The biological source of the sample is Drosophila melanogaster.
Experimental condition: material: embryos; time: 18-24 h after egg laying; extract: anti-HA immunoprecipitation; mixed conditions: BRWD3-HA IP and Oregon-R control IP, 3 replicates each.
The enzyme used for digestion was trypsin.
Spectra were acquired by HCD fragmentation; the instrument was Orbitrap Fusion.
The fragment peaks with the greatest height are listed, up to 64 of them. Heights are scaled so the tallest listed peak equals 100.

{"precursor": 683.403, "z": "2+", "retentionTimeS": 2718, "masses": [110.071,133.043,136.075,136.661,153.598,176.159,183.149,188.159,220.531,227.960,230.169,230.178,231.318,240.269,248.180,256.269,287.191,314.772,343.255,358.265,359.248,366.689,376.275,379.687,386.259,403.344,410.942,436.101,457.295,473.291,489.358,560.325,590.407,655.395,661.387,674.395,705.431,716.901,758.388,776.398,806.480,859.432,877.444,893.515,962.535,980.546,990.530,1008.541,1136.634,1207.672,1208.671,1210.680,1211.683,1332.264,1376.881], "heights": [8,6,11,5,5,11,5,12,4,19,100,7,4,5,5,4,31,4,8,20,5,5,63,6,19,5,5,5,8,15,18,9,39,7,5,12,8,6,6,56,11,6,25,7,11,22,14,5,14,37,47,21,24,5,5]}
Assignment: (+229.16)-GVSSTDTLK(+229.16)
Confidence: 99%
Modifications: a TMT 6/10/11-plex tag on the N-terminus and a TMT 6/10/11-plex tag on K9
Elemental formula: C53[13C]8H106N12[15N]2O20
Monoisotopic mass: 1364.7917 Da
From protein: Protein mini spindles (msps, Q9VEZ3)
Organism: Drosophila melanogaster
Precursor neutral mass: 1364.791 Da
Marked peaks: 230.169 [intact tag], 376.275 [y1], 776.398 [b6], 590.407 [y3], 287.191 [b1], 877.444 [b7], 980.546 [y7], 358.265 [a2], 386.259 [b2], 489.358 [y2], 473.291 [b3], 990.530 [b8], 674.395 [p-H2O++], 806.480 [y5], 962.535 [y7-H2O], 560.325 [b4], 705.431 [y4], 893.515 [y6], 859.432 [b7-H2O], 758.388 [b6-H2O], 359.248 [y1-NH3]